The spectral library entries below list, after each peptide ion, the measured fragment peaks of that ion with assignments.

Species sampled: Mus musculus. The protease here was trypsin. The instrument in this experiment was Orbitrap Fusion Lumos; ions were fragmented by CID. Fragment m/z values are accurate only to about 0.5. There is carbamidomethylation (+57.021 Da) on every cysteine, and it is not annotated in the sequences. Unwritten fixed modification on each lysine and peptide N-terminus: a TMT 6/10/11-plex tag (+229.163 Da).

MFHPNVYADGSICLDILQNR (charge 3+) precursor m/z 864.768
289.01	64	y2+
376.29	92	?
414.79	78	?
417.34	116	y3+
428.88	337	b5++
464.23	165	?
478.25	453	b6++
478.91	112	?
479.94	59	?
508.14	140	b2+
530.34	307	y4+
545.89	133	?
559.82	478	b7++
595.24	379	b8++
617.24	88	a3+
643.31	281	y5+
644.24	94	y5+ isotope
645.24	499	b3+ or y11++
646.41	76	?
652.73	538	b9++
653.71	101	?
660.28	83	?
663.70	62	?
681.56	384	b10++
692.31	58	?
702.45	113	y12++
710.67	117	?
715.88	758	b11-H2O++
720.26	76	?
724.87	428	b11++
730.17	87	?
755.55	56	?
758.47	486	y6+
759.76	60	?
767.49	154	?
771.68	81	?
772.42	808	b12-H2O++
775.02	84	?
781.18	255	b12++
788.76	203	?
790.44	252	?
795.06	62	?
815.89	117	?
816.70	81	?
822.27	292	?
827.00	67	?
834.58	54	?
837.35	62	?
838.32	111	b5-H2O+
843.02	75	?
844.05	81	?
846.44	142	?
847.31	135	?
849.15	95	?
850.42	57	?
853.01	321	?
854.54	58	y7-NH3+
855.58	72	?
871.45	158	y7+
872.45	123	?
879.08	76	?
899.42	69	?
900.97	59	?
901.73	137	?
902.43	139	?
903.71	236	?
917.86	236	b14++
952.38	71	?
965.34	123	?
966.67	71	?
974.12	158	?
975.44	999	b15++
977.74	58	?
989.39	55	?
1014.45	57	y8-NH3+
1016.94	229	?
1018.20	59	?
1022.59	60	?
1023.55	140	?
1024.27	67	?
1031.27	590	y8+
1032.02	942	b16++
1056.41	60	?
1060.85	61	?
1088.47	400	b17++
1108.77	80	?
1144.60	313	y9+
1152.72	166	b18++
1189.68	69	b8+
1209.80	64	b19++
1231.72	202	y10+
1288.69	403	y11+
1289.59	125	y11+ isotope
1305.63	64	?
1403.68	243	y12+
1404.70	91	y12+ isotope
1474.92	140	y13+
1475.80	102	y13+ isotope
1637.82	151	y14+
1638.68	76	y14+ isotope
Reliability: very strong